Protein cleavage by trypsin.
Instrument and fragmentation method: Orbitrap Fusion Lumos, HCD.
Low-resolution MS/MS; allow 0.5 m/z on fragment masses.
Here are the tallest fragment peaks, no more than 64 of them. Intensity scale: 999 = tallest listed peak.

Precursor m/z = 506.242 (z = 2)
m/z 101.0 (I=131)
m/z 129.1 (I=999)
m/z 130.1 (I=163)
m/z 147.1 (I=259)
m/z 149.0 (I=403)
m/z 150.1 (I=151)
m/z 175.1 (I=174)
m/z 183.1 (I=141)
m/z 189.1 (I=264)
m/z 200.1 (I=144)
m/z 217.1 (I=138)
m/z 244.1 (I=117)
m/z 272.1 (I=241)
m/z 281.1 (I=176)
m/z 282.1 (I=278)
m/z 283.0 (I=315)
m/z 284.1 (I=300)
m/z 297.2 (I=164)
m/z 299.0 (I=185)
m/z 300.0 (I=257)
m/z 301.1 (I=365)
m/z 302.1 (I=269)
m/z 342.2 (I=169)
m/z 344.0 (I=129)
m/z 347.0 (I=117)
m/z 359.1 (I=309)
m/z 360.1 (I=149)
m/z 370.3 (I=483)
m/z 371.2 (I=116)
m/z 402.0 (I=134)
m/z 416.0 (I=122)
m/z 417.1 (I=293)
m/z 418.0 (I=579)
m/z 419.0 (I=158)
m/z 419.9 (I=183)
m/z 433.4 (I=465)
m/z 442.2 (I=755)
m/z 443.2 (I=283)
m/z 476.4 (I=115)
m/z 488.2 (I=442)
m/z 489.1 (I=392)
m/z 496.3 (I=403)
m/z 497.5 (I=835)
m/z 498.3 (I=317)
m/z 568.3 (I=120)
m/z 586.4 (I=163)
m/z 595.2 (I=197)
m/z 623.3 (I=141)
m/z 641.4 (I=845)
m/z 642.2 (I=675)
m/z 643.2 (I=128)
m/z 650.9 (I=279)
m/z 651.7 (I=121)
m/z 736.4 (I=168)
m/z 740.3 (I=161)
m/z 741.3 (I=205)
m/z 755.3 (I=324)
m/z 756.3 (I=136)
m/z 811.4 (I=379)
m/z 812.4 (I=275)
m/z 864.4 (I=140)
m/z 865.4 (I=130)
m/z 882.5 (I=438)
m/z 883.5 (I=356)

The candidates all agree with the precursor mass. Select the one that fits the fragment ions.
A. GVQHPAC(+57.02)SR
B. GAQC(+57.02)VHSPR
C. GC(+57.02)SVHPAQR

(B)
Matches among the b and y ions: 2 for A, 13 for B and 2 for C.

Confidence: secure, 99%
Labelled peaks: 175.1 = y1 +R | 272.1 = y2 +P | 359.1 = y3 +S | 496.3 = y4 +H | 595.2 = y5 +V | 755.3 = y6 +C(+57.02) | 442.2 = y7²⁺ +Q | 129.1 = b2 +GA | 417.1 = b4 +QC(+57.02) | 740.3 = b7 +VHS | 342.2 = y3-NH3 | 101.0 = a2 | 497.5 = p-H2O²⁺ | 756.3 = y6 13C